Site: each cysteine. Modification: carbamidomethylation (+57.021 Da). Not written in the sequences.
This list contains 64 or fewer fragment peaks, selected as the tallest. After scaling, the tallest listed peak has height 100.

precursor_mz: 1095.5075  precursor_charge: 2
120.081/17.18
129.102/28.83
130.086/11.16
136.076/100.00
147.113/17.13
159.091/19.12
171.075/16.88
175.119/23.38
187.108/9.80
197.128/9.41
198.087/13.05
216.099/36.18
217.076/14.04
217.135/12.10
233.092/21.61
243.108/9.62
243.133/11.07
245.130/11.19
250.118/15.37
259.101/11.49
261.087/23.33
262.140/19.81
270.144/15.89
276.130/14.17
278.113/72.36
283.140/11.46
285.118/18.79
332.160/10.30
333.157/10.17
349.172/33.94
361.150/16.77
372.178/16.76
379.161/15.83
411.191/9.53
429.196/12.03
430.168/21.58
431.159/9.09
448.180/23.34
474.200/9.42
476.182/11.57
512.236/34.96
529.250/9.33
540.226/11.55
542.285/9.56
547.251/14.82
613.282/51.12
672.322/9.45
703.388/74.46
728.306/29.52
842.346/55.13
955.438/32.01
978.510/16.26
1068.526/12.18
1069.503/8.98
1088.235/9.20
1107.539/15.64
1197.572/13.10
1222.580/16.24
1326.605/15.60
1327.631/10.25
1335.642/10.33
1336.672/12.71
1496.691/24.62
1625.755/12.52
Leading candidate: YNTSVEGLEELINDTYSDK (99%)
Mods: none
Calculated mass: 2189.0012 Da
Precursor mass error: -0.3 ppm
Intensity explained: 58%
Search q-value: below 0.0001
Protein's organism: Proteus mirabilis
Measured neutral mass: 2189.000 Da
Order taken from the database: Y1-N2, S4-V5, E6-L8
Peak assignments: 136.076 -> Y immonium; 278.113 -> b2; 842.346 -> y7; 613.282 -> y5; 216.099 -> internal NT; 512.236 -> y4; 349.172 -> y3; 955.438 -> y8; 728.306 -> y6; 129.102 -> y1-H2O; 448.180 -> b4-H2O; 261.087 -> b2-NH3; 262.140 -> y2; 147.113 -> y1; 361.150 -> b3-H2O; 372.178 -> internal LEE; 379.161 -> b3; 1326.605 -> y11; 250.118 -> a2; 547.251 -> b5-H2O; 1197.572 -> y10; 198.087 -> internal NT-H2O; 1625.755 -> y14; 1068.526 -> y9; 429.196 -> internal EGLE; 130.086 -> y1-NH3; 243.133 -> internal LE; 187.108 -> internal SV

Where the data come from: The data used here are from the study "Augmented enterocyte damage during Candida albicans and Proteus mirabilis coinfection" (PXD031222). The study covers Candida albicans and Proteus mirabilis HI4320. Recorded for this sample: strain: HI4320; medium: KBM cell culture medium; treatment: none (unconditioned medium); time: 5 h. Protein cleavage by trypsin. The measurements were made on Q Exactive HF.